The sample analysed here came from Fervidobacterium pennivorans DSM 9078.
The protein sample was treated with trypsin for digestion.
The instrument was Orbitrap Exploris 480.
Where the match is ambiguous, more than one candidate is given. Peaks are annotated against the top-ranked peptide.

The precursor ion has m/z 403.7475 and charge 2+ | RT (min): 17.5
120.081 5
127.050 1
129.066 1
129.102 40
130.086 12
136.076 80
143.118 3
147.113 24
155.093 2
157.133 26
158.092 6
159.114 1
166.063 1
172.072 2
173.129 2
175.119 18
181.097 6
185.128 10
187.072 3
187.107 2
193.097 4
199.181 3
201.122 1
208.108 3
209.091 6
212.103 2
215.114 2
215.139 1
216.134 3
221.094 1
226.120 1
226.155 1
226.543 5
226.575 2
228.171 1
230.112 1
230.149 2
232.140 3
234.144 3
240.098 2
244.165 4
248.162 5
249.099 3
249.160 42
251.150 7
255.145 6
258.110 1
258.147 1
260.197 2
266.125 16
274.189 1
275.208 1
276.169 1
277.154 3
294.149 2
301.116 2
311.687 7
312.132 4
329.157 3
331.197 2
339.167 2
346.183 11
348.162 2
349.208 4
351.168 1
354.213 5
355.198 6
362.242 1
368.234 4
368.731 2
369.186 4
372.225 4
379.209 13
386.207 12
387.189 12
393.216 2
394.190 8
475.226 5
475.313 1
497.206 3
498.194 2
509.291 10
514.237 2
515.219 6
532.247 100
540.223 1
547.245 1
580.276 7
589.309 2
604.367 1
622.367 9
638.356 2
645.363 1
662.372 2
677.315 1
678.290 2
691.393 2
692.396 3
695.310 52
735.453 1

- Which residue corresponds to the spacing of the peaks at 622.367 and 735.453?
  The spacing of 113.086 matches leucine or isoleucine (L/I), whose residue mass is 113.084.

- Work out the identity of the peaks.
  147.11 y1 +K
244.17 y2 +P
372.23 y3 +Q
255.15 y4^2 +H
622.37 y5 +I
311.69 y5^2
735.45 y6 +L
185.13 b2 +AL
129.10 y1-18
130.09 y1-17
226.16 y2-18
354.21 y3-18
355.20 y3-17
157.13 a2

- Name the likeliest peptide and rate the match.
  ALIHQPK - firm, 99%

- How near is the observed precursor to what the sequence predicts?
  We calculate m/z 403.7478, so the error is -0.7 ppm.

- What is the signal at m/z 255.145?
  m/z 255.145 is assigned as y4^2, that is, the last 4 residues (HQPK), charge 2+.

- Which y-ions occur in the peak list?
  y1, y2, y3, y4, y5 and y6.

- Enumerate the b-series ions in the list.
  b2.